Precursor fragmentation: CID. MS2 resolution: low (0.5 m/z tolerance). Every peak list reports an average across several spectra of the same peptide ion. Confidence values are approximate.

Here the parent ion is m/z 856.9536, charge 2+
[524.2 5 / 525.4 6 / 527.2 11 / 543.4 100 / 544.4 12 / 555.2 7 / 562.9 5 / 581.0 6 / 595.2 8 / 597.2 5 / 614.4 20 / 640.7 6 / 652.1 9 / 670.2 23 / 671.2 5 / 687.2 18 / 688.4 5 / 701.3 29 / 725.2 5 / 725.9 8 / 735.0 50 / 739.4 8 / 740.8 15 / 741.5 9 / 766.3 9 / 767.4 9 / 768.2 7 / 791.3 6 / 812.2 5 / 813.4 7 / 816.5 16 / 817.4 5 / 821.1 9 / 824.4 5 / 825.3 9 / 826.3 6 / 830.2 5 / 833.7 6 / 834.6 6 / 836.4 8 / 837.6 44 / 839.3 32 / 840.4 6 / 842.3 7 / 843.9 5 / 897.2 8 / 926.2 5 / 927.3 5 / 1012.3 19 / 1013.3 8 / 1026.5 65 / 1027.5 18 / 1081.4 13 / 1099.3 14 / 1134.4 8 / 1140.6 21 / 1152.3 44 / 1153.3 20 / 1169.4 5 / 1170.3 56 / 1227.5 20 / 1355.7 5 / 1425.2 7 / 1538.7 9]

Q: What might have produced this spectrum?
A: LMLGASNPLDSAPGTIR
Confidence in the match: 99%
Runners-up: none found

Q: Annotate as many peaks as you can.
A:
| m/z | ion |
|---|---|
| 543.4 | y5 |
| 701.3 | y7 |
| 816.5 | y8 |
| 1026.5 | y10 |
| 1140.6 | y11 |
| 1227.5 | y12 |
| 1355.7 | y14 |
| 735.0 | y15++ |
| 687.2 | b7 |
| 1012.3 | b10 |
| 1099.3 | b11 |
| 1170.3 | b12 |
| 1538.7 | b16 |
| 597.2 | y6-NH3 |
| 725.9 | y15-H2O++ |
| 555.2 | b6-H2O |
| 670.2 | b7-NH3 |
| 766.3 | b8-H2O |
| 767.4 | b8-NH3 |
| 1081.4 | b11-H2O |
| 614.4 | y6 or y12++ |
| 544.4 | y5 isotope |
| 671.2 | b7-NH3 isotope |
| 817.4 | y8 isotope |
| 1013.3 | b10 isotope |
| 1027.5 | y10 isotope |

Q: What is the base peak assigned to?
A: It is y5 at m/z 543.4: the last 5 residues (PGTIR), charge 1+.